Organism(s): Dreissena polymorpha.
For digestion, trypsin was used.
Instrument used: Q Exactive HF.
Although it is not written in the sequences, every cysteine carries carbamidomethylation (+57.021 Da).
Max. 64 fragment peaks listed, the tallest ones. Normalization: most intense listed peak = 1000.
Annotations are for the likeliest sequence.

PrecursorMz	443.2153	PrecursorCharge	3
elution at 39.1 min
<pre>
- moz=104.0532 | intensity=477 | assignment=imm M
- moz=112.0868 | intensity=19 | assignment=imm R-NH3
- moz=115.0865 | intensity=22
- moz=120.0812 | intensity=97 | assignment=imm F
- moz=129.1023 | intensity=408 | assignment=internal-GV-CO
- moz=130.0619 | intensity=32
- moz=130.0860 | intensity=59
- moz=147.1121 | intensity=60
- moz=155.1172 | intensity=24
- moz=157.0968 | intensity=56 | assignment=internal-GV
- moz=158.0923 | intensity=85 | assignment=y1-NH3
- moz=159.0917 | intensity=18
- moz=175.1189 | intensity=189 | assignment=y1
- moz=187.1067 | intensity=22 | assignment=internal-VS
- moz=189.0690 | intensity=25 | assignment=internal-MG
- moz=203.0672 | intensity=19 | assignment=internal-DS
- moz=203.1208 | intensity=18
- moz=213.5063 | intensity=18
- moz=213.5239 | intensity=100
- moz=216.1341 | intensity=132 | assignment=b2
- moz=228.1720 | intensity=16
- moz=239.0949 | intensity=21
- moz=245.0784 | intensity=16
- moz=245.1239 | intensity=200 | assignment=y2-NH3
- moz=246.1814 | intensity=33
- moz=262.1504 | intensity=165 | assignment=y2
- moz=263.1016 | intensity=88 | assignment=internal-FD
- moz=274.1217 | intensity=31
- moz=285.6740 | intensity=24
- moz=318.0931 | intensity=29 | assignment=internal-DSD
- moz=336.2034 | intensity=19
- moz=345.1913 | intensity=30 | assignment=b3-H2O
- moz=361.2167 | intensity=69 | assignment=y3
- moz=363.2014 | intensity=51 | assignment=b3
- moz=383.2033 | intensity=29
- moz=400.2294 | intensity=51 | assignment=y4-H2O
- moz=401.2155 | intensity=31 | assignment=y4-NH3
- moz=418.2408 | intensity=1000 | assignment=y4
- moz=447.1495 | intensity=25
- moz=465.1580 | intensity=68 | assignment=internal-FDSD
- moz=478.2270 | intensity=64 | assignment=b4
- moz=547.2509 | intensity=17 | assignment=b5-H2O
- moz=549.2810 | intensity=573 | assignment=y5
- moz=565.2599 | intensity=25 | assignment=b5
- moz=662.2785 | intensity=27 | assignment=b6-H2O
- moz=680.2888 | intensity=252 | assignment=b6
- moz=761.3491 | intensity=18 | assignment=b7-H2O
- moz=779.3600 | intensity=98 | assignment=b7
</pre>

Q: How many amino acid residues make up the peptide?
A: It has 12 residues.

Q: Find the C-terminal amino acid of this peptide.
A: Residue: arginine (R).

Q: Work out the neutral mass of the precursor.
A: The neutral mass is 1326.624 Da, from (m/z − 1.00728) × 3.

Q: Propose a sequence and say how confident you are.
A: SKFDSDVMGVSR 99%

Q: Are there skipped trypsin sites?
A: 1 found, after K2.